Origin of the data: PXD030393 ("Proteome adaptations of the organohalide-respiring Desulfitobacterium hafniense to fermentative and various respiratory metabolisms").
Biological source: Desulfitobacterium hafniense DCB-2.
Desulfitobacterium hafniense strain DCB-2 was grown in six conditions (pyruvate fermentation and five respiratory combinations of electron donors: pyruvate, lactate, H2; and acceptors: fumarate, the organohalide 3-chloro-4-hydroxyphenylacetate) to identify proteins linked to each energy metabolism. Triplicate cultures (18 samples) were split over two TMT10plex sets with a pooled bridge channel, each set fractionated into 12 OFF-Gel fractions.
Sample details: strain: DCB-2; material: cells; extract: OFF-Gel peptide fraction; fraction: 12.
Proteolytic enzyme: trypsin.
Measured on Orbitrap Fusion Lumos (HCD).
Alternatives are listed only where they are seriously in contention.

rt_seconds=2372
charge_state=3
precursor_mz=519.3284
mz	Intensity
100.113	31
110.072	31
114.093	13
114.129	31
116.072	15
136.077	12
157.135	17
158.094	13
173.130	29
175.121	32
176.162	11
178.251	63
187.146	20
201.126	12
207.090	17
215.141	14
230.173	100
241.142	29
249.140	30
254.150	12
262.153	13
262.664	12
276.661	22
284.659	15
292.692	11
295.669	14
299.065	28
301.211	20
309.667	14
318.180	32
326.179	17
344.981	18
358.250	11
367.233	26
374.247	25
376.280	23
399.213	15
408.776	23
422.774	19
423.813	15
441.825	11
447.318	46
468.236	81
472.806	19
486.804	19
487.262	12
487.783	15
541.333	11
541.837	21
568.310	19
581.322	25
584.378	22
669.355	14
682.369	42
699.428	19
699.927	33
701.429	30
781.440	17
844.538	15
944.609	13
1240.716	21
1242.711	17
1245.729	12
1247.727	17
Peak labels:
* 110.072 = imm. H
* 230.173 = whole tag
* 292.692 = y3++
* 358.250 = b2++
* 376.280 = y1+
* 422.774 = b3++
* 447.318 = y2+
* 486.804 = b4++
* 584.378 = y3+
* 844.538 = b3+
Potential peptides:
1. [TMT6plex]-K[TMT6plex]QEQHAK[TMT6plex]	90%
Chemical formula: C60[13C]12H121N16[15N]3O18
Theoretical neutral mass: 1554.9451 Da
Explained intensity: 20%
Taxon: Desulfitobacterium hafniense
Precursor neutral mass: 1554.963 Da